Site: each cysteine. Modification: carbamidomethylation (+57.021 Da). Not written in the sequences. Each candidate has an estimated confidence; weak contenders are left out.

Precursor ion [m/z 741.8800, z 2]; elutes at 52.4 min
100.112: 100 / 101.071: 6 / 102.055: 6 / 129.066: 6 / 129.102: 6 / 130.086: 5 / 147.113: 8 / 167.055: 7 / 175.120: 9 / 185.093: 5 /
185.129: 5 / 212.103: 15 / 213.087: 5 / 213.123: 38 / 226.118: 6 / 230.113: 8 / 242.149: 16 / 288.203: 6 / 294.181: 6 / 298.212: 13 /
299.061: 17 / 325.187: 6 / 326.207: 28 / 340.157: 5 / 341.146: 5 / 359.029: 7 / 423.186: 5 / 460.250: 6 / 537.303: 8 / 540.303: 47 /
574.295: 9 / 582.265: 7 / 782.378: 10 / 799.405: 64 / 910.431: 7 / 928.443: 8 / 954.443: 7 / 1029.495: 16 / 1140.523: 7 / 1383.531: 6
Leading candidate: (ac)-GLLQTEPQNNQAK 0.99
Modified residues: acetylation on the N-terminus | Formula: C62H103N19O23 | Explained intensity: 55% | Taxon: Homo sapiens | Observed mass: 1481.745 Da | Stretches of unproven order: G1-L2, P7-Q8, N10-A12
Ion assignments: 799.41 y7; 213.12 b2; 326.21 b3; 242.15 internal LQ; 1029.50 y9; 212.10 internal QT-H2O; 298.21 a3; 782.38 y7-NH3; 574.30 y5; 230.11 internal QT; 147.11 y1; 928.44 y8; 537.30 b5-H2O; 1140.52 y10-NH3; 582.27 internal PQNNQ; 910.43 y8-H2O; 460.25 y4; 129.10 y1-H2O; 101.07 imm Q; 226.12 internal PQ; 102.06 imm E; 130.09 y1-NH3; 185.13 a2

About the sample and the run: The biological source of the sample is Homo sapiens. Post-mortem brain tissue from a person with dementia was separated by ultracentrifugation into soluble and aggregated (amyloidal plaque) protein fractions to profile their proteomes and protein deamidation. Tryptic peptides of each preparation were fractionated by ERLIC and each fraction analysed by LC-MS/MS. Conditions of this sample: run type: fraction series; material: post-mortem brain tissue; clinical group: dementia; fraction: ERLIC fraction 10. The proteins underwent trypsin digestion. Fragmentation = HCD.